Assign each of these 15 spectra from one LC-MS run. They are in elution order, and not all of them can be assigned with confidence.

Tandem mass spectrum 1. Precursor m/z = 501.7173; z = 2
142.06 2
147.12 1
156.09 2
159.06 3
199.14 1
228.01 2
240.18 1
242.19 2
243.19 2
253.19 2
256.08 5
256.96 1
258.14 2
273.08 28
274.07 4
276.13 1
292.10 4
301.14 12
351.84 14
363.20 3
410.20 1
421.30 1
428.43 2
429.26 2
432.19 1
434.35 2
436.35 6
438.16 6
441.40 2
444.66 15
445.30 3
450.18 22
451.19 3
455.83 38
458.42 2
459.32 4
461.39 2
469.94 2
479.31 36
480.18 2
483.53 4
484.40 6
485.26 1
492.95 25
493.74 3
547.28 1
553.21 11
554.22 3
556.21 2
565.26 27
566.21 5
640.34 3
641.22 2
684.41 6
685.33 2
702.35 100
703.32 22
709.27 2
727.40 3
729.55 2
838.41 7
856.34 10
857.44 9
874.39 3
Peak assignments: y3+ +SEK = 363.20, y4+ +S = 450.18, y5+ +D = 565.26, y6+ +H = 702.35, y6++ = 351.84, y7++ +W = 444.66, b2+ +(cam)-GW = 301.14, b3+ +H = 438.16, b4+ +D = 553.21, b5+ +S = 640.34, b6+ +S = 727.40, b7+ +E = 856.34, y6-H2O+ = 684.41, b6-H2O+ = 709.27, b7-H2O+ = 838.41, a2+ = 273.08, precursor-H2O++ = 492.95, Imm-W = 159.06, y4+ iso1 = 451.19, b4+ iso1 = 554.22, y5+ iso1 = 566.21, b5+ iso1 = 641.22, y6+ iso1 = 703.32
Likeliest peptide: (cam)-GWHDSSEK (85%)
Calculated monoisotopic mass: 1001.4203 Da
Share of listed intensity explained: 66%
Source protein: Alkyl hydroperoxide reductase C (ahpC, P80239)
Order not fixed by the main ion series: none

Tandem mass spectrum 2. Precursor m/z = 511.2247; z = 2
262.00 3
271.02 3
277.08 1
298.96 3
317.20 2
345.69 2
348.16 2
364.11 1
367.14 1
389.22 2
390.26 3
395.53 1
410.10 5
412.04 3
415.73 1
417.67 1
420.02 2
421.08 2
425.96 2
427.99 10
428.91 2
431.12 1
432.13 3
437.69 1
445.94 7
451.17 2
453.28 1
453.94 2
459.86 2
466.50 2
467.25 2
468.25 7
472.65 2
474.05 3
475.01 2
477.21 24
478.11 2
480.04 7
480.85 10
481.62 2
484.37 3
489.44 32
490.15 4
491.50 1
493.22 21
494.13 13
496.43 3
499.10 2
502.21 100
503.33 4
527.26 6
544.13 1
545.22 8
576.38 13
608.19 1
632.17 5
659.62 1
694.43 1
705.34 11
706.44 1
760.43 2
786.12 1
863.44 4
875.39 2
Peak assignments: y2+ +DK = 262.00, y3+ +Q = 390.26, y4+ +S = 477.21, y5+ +V = 576.38, y6+ +E = 705.34, y8+ +GT = 863.44, b5+ = 545.22, b6+ +S = 632.17, b3-H2O+ = 298.96, b4-H2O+ = 427.99, b5-H2O+ = 527.26, precursor-H2O++ = 502.21, b4-H2O+ iso1 = 428.91, y4+ iso1 = 478.11, y6+ iso1 = 706.44
Likeliest peptide: (carb)-DGTEVSQDK (85%)
Calculated monoisotopic mass: 1020.4360 Da
Share of listed intensity explained: 52%
Source protein: ATP-dependent Clp protease ATP-binding subunit ClpX (clpX, P50866)
Order not fixed by the main ion series: G2-T3, D8-K9

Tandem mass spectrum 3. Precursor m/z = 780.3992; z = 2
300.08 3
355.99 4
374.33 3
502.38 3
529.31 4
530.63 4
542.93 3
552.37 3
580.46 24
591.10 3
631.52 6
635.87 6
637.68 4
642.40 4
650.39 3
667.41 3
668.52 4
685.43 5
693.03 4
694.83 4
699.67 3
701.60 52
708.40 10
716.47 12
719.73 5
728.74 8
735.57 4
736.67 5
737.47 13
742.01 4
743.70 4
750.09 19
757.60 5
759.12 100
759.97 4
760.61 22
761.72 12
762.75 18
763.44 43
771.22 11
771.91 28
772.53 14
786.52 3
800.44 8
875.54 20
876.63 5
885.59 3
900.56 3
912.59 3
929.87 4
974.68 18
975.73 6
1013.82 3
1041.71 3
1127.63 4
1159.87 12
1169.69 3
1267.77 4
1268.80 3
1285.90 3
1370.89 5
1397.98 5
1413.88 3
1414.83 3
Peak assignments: y3+ +VKK = 374.33, y4+ +Q = 502.38, y5+ +E = 631.52, y6+ +E = 760.61, y7+ +D = 875.54, y8+ +V = 974.68, y10+ +GK = 1159.87, y10++ = 580.46, y12++ +LE = 701.60, b6+ = 685.43, b7+ +D = 800.44, b12+ = 1413.88, b6-H2O+ = 667.41, b6-NH3+ = 668.52, b8-NH3+ = 912.59, b10-NH3+ = 1169.69, b11-H2O+ = 1267.77, precursor-H2O++ = 771.22, y6+ iso1 = 761.72, y7+ iso1 = 876.63, y8+ iso1 = 975.73
Likeliest peptide: (carb)-DLEGKVDEEQVKK (85%)
Calculated monoisotopic mass: 1558.7839 Da
Share of listed intensity explained: 37%
Source protein: Chaperone protein DnaK (dnaK, P17820)
Order not fixed by the main ion series: L2-E3, G4-K5, V11-K12

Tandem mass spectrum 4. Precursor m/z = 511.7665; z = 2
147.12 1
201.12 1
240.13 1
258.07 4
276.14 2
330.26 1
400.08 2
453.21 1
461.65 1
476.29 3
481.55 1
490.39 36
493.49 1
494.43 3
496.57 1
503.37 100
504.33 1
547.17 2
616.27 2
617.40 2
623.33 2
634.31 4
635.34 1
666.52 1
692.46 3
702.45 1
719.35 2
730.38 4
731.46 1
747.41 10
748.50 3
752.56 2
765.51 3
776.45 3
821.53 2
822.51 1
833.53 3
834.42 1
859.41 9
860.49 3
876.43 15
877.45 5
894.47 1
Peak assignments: y4+ = 476.29, y5+ +F = 623.33, b5+ = 634.31, b6+ +L = 747.41, b7+ +E = 876.43, y2-H2O+ = 258.07, b5-NH3+ = 617.40, b6-NH3+ = 730.38, b7-NH3+ = 859.41, b5+ iso1 = 635.34, b6-NH3+ iso1 = 731.46, b6+ iso1 = 748.50, b7-NH3+ iso1 = 860.49, b7+ iso1 = 877.45
Likeliest peptide: (carb)-AREFSLEK (85%)
Calculated monoisotopic mass: 1021.5193 Da
Share of listed intensity explained: 27%
Source protein: Elongation factor G (fusA, P80868)
Order not fixed by the main ion series: A1-E3

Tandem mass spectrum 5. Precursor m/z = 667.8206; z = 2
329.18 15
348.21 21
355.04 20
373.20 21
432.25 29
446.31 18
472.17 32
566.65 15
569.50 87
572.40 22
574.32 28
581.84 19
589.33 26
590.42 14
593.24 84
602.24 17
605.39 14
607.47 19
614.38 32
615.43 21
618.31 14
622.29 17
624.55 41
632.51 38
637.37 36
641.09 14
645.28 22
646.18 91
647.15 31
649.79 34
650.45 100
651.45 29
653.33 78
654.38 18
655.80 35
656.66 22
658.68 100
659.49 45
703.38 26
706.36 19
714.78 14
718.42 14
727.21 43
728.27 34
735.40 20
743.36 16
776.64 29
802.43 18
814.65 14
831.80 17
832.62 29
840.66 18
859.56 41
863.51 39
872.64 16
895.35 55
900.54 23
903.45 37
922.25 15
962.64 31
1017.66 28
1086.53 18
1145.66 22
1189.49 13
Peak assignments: y3+ +SNK = 348.21, y5+ +MQ = 607.47, y6+ +Q = 735.40, y7+ +Q = 863.51, y7++ = 432.25, y8+ +V = 962.64, y10++ +SI = 581.84, b3+ +(carb)-ESI = 373.20, b4+ +V = 472.17, b7+ +QQM = 859.56, y5-H2O+ = 589.33, y6-NH3+ = 718.42, y10-NH3+ = 1145.66, precursor-H2O++ = 658.68
Likeliest peptide: (carb)-ESIVQQMQSNK (85%)
Calculated monoisotopic mass: 1333.6296 Da
Share of listed intensity explained: 22%
Source protein: UDP-N-acetylenolpyruvoylglucosamine reductase (murB, P18579)
Order not fixed by the main ion series: S2-I3, S9-K11

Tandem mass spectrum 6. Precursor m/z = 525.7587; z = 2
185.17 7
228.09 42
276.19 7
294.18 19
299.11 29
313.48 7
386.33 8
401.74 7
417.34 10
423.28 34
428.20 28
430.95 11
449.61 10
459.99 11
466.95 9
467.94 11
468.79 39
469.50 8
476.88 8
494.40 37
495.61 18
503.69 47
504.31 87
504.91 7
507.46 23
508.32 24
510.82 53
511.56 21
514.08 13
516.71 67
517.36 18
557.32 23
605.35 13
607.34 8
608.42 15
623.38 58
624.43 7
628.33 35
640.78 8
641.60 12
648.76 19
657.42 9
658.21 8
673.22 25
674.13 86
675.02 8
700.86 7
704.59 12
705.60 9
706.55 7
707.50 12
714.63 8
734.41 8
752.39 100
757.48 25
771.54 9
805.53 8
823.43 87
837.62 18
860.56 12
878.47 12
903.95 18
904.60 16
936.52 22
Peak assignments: y2+ +FK = 294.18, y3+ +E = 423.28, y4+ +A = 494.40, y5+ +E = 623.38, y6+ +E = 752.39, y7+ +A = 823.43, y8+ +L = 936.52, y8++ = 468.79, b2+ +(carb)-AL = 228.09, b3+ +A = 299.11, b4+ +E = 428.20, b5+ +E = 557.32, b6+ +A = 628.33, b7+ +E = 757.48, y2-H2O+ = 276.19, y5-H2O+ = 605.35, y6-H2O+ = 734.41, precursor-H2O++ = 516.71, y5+ iso1 = 624.43
Likeliest peptide: (carb)-ALAEEAEFK (90%)
Calculated monoisotopic mass: 1049.5029 Da
Share of listed intensity explained: 47%
Source protein: Surfactin synthase subunit 1 (srfAA, P27206)
Order not fixed by the main ion series: F8-K9

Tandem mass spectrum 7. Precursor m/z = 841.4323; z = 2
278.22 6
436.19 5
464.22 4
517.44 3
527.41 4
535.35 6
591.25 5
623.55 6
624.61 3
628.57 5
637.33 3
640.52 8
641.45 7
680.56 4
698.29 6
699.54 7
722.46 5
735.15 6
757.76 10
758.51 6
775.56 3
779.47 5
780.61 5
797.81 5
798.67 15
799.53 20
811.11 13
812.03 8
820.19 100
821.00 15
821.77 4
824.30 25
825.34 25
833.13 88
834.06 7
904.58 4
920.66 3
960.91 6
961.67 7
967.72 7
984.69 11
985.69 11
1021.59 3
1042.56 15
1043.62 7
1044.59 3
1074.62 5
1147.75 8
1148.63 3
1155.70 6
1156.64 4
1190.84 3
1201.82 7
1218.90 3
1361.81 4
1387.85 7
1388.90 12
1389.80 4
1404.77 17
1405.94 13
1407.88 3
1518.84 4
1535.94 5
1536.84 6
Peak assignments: y2+ +MK = 278.22, y4+ +GE = 464.22, y5+ +A = 535.35, y6+ +Y = 698.29, y10+ = 1042.56, y11+ +I = 1155.70, b4+ = 527.41, b5+ +I = 640.52, b9+ = 984.69, b10+ +Y = 1147.75, b13+ +AGE = 1404.77, b14+ +M = 1535.94, y5-H2O+ = 517.44, b5-NH3+ = 623.55, b6-NH3+ = 680.56, b9-NH3+ = 967.72, b11-NH3+ = 1201.82, b13-NH3+ = 1387.85, b14-NH3+ = 1518.84, a11+ = 1190.84, b5-NH3+ iso1 = 624.61, y10+ iso1 = 1043.62, b10+ iso1 = 1148.63, y11+ iso1 = 1156.64, b13+ iso1 = 1405.94
Likeliest peptide: (carb)-RTILIGGTEYAGEMK (80%)

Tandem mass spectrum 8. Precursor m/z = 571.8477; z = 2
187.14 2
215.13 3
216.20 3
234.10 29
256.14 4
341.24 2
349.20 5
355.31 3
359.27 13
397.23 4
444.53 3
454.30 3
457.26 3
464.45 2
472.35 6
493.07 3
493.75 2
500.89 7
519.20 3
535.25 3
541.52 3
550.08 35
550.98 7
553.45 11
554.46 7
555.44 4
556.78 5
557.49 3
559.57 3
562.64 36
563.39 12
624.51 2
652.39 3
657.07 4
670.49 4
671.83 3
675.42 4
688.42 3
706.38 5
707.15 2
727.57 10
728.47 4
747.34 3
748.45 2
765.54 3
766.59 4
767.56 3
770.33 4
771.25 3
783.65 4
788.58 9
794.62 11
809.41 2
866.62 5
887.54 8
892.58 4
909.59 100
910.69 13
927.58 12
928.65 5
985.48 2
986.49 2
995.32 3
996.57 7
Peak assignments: y2+ +SK = 234.10, y3+ +D = 349.20, y5+ +AV = 519.20, y6+ +R = 675.42, y7+ +L = 788.58, y8+ +V = 887.54, b2+ +(carb)-VI = 256.14, b3+ +V = 355.31, b5+ +LR = 624.51, b7+ +AV = 794.62, b8+ +D = 909.59, b9+ +S = 996.57, b8-NH3+ = 892.58, a7+ = 766.59, precursor-H2O++ = 562.64, b8+ iso1 = 910.69
Likeliest peptide: (carb)-VIVLRAVDSK (90%)
Calculated monoisotopic mass: 1141.6819 Da
Share of listed intensity explained: 50%
Source protein: Protein translocase subunit SecA (secA, P28366)
Order not fixed by the main ion series: V1-I2, A6-V7

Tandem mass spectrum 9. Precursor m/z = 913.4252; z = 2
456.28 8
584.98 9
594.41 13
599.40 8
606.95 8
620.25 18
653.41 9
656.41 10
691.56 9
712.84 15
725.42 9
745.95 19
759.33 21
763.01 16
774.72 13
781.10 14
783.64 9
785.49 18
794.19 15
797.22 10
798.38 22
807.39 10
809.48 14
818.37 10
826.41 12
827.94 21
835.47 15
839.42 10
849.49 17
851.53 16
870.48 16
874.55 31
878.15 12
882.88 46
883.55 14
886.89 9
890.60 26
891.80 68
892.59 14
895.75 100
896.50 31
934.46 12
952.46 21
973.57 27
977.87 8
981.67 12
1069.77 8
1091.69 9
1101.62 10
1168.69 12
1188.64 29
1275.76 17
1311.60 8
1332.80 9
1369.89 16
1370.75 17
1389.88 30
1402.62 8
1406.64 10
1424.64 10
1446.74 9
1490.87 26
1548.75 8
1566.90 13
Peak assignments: y8+ = 874.55, y9+ +V = 973.57, y10+ +Q = 1101.62, y11+ +S = 1188.64, y12+ +S = 1275.76, y13+ +G = 1332.80, y14+ +G = 1389.88, y15+ +T = 1490.87, y15++ = 745.95, b7+ = 725.42, b9+ +QV = 952.46, b12+ +DDE = 1311.60, b13+ +L = 1424.64, b6-H2O+ = 620.25, b8-H2O+ = 835.47, b9-H2O+ = 934.46, b13-H2O+ = 1406.64, b15-H2O+ = 1548.75
Likeliest peptide: (cam)-YDTGGSSQVDDELAALK (65%)

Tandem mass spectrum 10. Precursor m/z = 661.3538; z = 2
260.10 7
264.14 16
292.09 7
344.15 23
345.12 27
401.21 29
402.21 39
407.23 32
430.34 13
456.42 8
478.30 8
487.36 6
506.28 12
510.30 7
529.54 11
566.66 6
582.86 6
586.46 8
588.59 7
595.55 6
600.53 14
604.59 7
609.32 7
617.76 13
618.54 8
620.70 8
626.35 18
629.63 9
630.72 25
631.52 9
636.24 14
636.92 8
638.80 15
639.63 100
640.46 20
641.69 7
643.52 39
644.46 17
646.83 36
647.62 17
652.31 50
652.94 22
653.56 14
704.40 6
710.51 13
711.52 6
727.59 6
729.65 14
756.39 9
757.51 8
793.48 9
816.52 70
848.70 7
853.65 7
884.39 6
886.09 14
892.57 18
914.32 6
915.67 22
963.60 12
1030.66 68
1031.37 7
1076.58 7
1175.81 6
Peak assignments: y4+ = 430.34, y5+ +V = 529.54, y6+ +A = 600.53, y7+ +E = 729.65, y8+ +S = 816.52, y9+ +V = 915.67, y10+ +D = 1030.66, b2+ +(cam)-AY = 292.09, b3+ +D = 407.23, b4+ +V = 506.28, b7+ +SEA = 793.48, b8+ +V = 892.57, b9+ +A = 963.60, b10+ +L = 1076.58, b6-H2O+ = 704.40, a2+ = 264.14, a4+ = 478.30, precursor-H2O++ = 652.31
Likeliest peptide: (cam)-AYDVSEAVALVK (50%)

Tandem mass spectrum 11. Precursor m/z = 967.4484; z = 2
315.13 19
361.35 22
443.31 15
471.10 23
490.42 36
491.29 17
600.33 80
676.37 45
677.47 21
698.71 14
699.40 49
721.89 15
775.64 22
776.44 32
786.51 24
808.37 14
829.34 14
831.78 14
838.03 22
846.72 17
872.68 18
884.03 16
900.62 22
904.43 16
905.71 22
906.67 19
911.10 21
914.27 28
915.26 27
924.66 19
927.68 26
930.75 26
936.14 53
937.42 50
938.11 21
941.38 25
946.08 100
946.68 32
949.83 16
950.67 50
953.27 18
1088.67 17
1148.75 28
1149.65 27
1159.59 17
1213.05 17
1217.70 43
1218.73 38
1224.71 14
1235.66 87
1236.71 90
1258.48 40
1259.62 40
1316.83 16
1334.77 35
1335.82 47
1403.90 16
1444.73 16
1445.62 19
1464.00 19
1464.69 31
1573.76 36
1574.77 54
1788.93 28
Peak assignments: y3+ +LTK = 361.35, y4+ +E = 490.42, y6+ +DA = 676.37, y7+ +V = 775.64, y8+ +E = 904.43, y10+ +DE = 1148.75, y11+ +S = 1235.66, y12+ +V = 1334.77, b5+ = 600.33, b6+ +V = 699.40, b7+ +S = 786.51, b10+ +DEE = 1159.59, b13+ +VDA = 1444.73, b14+ +E = 1573.76, a4+ = 443.31, y6+ iso1 = 677.47
Likeliest peptide: (carb)-AENLEVSDEEVDAELTK (85%)
Calculated monoisotopic mass: 1932.8800 Da
Share of listed intensity explained: 29%
Source protein: Trigger factor (tig, P80698)
Order not fixed by the main ion series: A1-E5, D8-E9, D12-A13, L15-K17

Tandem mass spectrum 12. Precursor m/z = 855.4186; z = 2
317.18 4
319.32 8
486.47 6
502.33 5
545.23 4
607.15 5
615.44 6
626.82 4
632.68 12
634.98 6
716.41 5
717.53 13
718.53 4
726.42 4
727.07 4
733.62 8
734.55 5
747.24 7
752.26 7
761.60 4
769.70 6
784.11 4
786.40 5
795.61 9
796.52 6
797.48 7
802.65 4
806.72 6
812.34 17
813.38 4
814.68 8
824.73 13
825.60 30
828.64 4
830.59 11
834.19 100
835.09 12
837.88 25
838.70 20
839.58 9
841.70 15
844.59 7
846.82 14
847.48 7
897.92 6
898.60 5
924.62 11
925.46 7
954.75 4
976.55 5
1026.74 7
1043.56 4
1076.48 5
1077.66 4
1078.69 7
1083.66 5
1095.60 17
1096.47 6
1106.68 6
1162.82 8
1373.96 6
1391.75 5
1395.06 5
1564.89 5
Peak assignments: y5+ = 632.68, y6+ +Y = 795.61, y7+ +E = 924.62, y8+ +K(carb) = 1095.60, b5+ = 502.33, b8-NH3+ = 898.60, precursor-H2O++ = 846.82, y7+ iso1 = 925.46, y8+ iso1 = 1096.47
Likeliest peptide: VTDADIK(carb)EYWEGLK (65%) or (carb)-VTDADIKEYWEGLK (10%) or EETSTGFQLGDLIGDK (10%)

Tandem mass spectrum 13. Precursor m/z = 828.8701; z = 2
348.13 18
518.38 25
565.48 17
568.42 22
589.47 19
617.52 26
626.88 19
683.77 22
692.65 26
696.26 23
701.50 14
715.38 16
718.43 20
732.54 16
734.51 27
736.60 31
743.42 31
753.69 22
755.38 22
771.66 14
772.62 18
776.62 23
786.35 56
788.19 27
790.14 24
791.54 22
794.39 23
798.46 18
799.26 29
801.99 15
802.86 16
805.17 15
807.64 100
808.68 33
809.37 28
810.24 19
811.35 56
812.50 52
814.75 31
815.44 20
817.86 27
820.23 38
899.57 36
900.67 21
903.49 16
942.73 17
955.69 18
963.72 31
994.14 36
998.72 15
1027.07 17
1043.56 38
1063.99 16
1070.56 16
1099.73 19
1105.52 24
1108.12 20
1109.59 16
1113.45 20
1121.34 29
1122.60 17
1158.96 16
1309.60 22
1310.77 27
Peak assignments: y3+ +NSK = 348.13, y5+ +GL = 518.38, y6+ +A = 589.47, y7+ +F = 736.60, y12++ = 692.65, b11+ = 1309.60, y7-H2O+ = 718.43, b7-H2O+ = 903.49, precursor-H2O++ = 820.23
Likeliest peptide: (carb)-ETQWDSMFAGLNSK (35%)

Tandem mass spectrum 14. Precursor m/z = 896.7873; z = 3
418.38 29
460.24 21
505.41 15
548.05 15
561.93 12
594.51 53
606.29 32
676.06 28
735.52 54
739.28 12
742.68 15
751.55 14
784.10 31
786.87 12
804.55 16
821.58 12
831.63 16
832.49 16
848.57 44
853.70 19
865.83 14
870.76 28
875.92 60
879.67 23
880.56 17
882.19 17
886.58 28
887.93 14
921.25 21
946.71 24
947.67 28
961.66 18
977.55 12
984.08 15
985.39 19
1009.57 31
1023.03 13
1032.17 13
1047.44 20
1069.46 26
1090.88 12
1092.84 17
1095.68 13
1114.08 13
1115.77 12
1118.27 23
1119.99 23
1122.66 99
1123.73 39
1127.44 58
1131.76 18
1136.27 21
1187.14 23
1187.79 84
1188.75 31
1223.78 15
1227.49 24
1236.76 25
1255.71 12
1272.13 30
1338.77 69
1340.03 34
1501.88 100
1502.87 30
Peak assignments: y4+ = 418.38, y5+ +S = 505.41, y6+ +T = 606.29, y7+ +E = 735.52, y8+ +L = 848.57, y9+ +I = 961.66, y11+ +PE = 1187.79, y11++ = 594.51, y12++ +Y = 676.06, y14++ +TD = 784.10, y18++ = 1023.03, b4+ = 460.24, b9+ = 1009.57, b10+ +I = 1122.66, b10++ = 561.93, b11+ +T = 1223.78, b12+ +D = 1338.77, b13+ +Y = 1501.88, b13++ = 751.55, b16++ +PEI = 921.25, b17++ +L = 977.55, b19++ +ET = 1092.84, b20++ +S = 1136.27, b13-H2O++ = 742.68, y15-H2O++ or y8-NH3+ = 831.63, b10+ iso1 = 1123.73, y11+ iso1 = 1188.75, b13+ iso1 = 1502.87
Likeliest peptide: (carb)-DMAVLADHLITDYPEILETSSIAK (45%)

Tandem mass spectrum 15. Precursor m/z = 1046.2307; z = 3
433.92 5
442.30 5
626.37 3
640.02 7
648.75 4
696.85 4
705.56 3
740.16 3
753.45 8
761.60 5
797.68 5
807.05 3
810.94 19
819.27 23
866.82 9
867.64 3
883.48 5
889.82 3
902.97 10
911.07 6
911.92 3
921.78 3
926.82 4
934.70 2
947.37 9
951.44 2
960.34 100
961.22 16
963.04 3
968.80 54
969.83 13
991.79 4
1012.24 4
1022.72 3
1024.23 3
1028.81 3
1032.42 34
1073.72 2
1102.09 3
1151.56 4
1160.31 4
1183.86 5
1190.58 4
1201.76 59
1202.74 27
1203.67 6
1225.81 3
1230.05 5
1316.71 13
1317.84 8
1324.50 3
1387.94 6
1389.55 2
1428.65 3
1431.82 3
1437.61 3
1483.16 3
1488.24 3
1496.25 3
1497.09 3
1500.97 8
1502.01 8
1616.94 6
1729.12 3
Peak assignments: y8+ = 934.70, y11+ +PIG = 1201.76, y12+ +D = 1316.71, y13+ +A = 1387.94, y14+ +L = 1500.97, y16+ +ID = 1729.12, y17++ +L = 921.78, b13++ = 761.60, b14++ +D = 819.27, b17++ +LAD = 968.80, b19++ +PI = 1073.72, b24++ = 1324.50, b15-H2O++ = 866.82, b16-NH3++ = 902.97, y11+ iso1 = 1202.74, y12+ iso1 = 1317.84, y14+ iso1 = 1502.01
Likeliest peptide: (carb)-RIRDIADAVELLIDLADPIGDSLETIEK (80%)

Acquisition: Sample from Bacillus subtilis subsp. subtilis str. 168. The sample: strain: 168 trp+; material: cells; extract: Lys-C digest; method: LTQ Orbitrap Elite, CID. MS/MS fragmentation: CID. Low-resolution MS/MS; allow 0.5 m/z on fragment masses.